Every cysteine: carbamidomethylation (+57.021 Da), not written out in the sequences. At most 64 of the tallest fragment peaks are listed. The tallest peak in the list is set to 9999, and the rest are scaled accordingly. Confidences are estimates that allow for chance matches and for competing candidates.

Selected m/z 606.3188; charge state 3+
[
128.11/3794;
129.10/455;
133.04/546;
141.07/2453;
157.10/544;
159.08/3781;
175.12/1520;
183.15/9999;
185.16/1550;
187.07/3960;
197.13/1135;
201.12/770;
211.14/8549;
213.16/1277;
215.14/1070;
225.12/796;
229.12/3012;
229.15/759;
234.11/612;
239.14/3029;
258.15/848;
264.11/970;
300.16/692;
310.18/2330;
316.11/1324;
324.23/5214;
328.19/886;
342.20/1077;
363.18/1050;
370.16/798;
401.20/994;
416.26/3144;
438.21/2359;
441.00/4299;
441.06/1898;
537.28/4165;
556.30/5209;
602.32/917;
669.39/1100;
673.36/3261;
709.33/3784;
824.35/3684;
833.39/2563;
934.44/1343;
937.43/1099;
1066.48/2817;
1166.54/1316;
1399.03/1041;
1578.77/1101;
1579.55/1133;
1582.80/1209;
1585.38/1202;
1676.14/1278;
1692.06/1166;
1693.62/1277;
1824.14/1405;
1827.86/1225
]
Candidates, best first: {"(+42.01)-LTAIDILTTCAADIQR": "80%"}
Measured neutral mass: 1815.935 Da
Matched peaks:
556.30  b5
128.11  a1
673.36  y6
416.26  y3
239.14  b2-H2O
833.39  y7
310.18  b3-H2O
175.12  y1
934.44  y8
342.20  IDI internal
401.20  TAID internal
602.32  y5
328.19  b3
229.15  a2
300.16  AID internal
133.04  immonium C(cam)

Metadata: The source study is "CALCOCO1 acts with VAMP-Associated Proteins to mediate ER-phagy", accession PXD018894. Biological source: Homo sapiens. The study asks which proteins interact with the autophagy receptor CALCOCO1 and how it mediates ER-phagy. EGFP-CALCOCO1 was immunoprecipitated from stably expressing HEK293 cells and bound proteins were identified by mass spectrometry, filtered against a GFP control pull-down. Sample conditions: strain: Flp-In T-REx HEK293; material: cell lysate; genotype: stable expression of EGFP-CALCOCO1; treatment: bait: EGFP-CALCOCO1; extract: GFP immunoprecipitate. Proteolysis: trypsin. Peptides were fragmented with HCD and the spectra were recorded on Q Exactive.